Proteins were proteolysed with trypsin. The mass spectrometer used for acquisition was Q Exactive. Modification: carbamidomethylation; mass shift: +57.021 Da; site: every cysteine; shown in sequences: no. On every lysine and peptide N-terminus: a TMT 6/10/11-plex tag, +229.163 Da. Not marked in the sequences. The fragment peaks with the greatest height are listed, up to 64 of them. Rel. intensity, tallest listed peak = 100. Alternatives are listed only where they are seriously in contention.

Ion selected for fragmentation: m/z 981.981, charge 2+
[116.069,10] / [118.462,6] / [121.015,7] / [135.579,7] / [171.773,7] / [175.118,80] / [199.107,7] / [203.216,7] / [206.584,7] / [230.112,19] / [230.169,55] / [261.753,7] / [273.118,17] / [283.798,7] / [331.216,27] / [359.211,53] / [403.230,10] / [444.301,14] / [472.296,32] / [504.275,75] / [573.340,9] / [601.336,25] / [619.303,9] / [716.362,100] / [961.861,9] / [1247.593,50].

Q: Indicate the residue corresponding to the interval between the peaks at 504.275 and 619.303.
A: gap=115.028; residue=aspartate (D); residue mass=115.027

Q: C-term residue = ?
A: The residue is arginine (R).

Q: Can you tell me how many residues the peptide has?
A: 15 residues.

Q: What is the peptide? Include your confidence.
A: ELEDPESAMLDTLDR
Conf.: secure, 99%

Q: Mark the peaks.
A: 716.362 b4 | 175.118 y1 | 504.275 y4 | 230.169 tag ion | 359.211 b1 | 1247.593 y11 | 472.296 b2 | 331.216 a1 | 601.336 b3 | 273.118 y2-NH3 | 444.301 a2 | 403.230 y3 | 619.303 y5 | 573.340 a3

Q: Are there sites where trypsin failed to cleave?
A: No, none.